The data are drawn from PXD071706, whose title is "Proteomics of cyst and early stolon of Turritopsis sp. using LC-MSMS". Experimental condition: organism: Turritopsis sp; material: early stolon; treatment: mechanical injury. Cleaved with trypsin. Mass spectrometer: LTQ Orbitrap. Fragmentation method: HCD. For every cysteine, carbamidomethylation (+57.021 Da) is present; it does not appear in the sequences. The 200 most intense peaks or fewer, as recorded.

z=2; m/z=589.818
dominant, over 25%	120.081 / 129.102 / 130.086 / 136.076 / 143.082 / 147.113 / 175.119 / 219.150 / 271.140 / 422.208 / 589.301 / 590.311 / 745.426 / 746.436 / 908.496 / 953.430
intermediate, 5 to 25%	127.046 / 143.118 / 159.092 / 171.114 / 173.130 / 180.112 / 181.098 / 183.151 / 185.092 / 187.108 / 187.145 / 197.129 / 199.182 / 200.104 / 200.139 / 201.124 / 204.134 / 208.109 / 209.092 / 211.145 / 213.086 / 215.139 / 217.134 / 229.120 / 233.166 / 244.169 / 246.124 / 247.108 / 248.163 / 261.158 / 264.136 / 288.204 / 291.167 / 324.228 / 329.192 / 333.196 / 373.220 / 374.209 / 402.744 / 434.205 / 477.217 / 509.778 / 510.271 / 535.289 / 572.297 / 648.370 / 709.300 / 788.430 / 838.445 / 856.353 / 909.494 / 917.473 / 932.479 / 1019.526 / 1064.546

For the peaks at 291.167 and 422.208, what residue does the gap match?
The spacing comes out at 131.041. That corresponds to methionine (M), residue mass 131.040.

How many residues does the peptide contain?
11 residues.

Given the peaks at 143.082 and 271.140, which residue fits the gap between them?
Between the peaks lies a gap of 128.058, matching glutamine (Q), for which the residue mass is 128.059.

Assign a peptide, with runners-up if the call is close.
AAQYPLIMSGK, probability 0.99

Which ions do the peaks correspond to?
y1-H2O 129.102
y1-NH3 130.086
immonium Y 136.076
b2 143.082
y1 147.113
int. PL-CO 183.151
y2-NH3 187.108
int. AQ 200.104
y2 204.134
int. PL 211.145
b3 271.140
y3 291.167
int. PLI 324.228
y7^2 373.220
int. YPL 374.209
y4 422.208
b4 434.205
y9-H2O^2 509.778
y9-NH3^2 510.271
y5 535.289
y6 648.370
y7 745.426
y7+i 746.436
y8 908.496
y8+i 909.494
y9-NH3 1019.526